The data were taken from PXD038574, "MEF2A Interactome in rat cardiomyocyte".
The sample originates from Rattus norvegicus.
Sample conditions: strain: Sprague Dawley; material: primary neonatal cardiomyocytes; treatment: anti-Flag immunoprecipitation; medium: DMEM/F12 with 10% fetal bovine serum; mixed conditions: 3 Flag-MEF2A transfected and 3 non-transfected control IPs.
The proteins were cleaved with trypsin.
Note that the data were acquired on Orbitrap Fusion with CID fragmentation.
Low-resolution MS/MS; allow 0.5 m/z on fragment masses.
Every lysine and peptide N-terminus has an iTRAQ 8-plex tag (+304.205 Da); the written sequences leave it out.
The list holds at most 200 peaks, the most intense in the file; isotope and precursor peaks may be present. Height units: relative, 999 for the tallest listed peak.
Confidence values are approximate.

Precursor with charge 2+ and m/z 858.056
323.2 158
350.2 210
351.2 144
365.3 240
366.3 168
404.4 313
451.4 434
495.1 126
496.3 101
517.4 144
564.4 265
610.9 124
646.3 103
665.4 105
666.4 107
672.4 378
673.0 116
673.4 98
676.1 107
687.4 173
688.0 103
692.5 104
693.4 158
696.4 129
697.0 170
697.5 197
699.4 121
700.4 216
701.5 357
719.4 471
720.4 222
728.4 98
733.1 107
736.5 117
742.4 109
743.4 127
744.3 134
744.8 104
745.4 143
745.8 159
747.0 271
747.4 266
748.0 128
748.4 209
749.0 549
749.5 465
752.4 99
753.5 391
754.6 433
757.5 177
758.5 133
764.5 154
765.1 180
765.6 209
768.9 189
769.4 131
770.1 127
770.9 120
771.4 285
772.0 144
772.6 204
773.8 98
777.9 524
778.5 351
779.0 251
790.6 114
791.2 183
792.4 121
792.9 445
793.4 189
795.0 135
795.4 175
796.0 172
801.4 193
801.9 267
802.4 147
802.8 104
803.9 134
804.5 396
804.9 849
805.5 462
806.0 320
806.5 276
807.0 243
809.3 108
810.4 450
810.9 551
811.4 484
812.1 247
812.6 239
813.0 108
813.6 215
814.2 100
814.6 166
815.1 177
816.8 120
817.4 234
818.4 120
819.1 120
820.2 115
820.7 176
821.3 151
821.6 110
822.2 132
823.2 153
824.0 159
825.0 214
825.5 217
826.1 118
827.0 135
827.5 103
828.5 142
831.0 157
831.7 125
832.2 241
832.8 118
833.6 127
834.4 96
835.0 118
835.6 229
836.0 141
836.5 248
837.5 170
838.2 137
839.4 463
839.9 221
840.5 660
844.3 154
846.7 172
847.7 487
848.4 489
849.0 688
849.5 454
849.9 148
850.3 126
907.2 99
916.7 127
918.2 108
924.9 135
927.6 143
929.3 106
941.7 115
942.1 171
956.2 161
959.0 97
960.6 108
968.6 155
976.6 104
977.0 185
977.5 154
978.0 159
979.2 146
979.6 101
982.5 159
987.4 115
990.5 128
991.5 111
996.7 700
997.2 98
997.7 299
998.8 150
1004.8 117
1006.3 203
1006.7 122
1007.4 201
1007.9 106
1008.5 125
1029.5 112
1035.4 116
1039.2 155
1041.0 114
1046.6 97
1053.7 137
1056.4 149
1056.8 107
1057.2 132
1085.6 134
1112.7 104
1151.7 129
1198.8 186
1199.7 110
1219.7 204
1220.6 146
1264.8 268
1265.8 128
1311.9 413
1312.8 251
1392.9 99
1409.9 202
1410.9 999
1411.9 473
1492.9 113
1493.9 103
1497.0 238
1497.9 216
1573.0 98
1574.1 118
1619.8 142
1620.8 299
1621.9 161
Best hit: VLSDKLK
Confidence in the match: good, 90%
Molecular formula: C57[13C]21H139N18[15N]3O20
Bond coverage: 5 of 6
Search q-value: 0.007
Protein match: Tropomyosin alpha-1 chain (Tpm1, P04692)
Protein positions: 227-233
Residues whose order the peaks leave open: S3-D4
Peak annotations: y3+ 996.7, precursor-H2O++ 849.0, b4+ 719.4, y1+ 451.4, y6+ 1311.9, b4-H2O+ 701.5, b1+ 404.4, b6+ 1264.8, y2+ 564.4, y6+ isotope 1312.8, b4+ isotope 720.4, y5+ 1198.8, b2+ 517.4, b5+ 1151.7, b6+ isotope 1265.8, y5+ isotope 1199.7